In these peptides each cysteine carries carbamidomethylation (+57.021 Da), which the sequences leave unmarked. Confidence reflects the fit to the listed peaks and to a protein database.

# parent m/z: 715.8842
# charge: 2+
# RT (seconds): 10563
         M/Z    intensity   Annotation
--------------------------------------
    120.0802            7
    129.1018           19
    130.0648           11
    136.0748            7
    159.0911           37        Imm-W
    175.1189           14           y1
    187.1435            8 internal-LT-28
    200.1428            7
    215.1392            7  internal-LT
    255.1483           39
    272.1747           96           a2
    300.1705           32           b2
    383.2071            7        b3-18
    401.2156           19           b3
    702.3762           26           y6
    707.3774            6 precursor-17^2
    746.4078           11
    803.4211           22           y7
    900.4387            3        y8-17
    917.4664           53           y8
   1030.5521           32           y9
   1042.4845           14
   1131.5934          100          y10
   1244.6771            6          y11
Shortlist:
- WLTLNTGEELVR (high)
Matched intensity: 80% | Backbone bonds with an ion: 7 of 11 | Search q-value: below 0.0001 | Residues whose order the peaks leave open: G7-V11

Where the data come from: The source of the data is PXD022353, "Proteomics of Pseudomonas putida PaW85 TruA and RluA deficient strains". organism=Pseudomonas putida KT2440. Experimental condition: strain: PaW85 (KT2440 isogenic); material: whole cells; genotype: rluA deletion; medium: M9 glucose + casamino acids; time: mid-log phase. Protease: trypsin. Spectrometer: LTQ Orbitrap XL.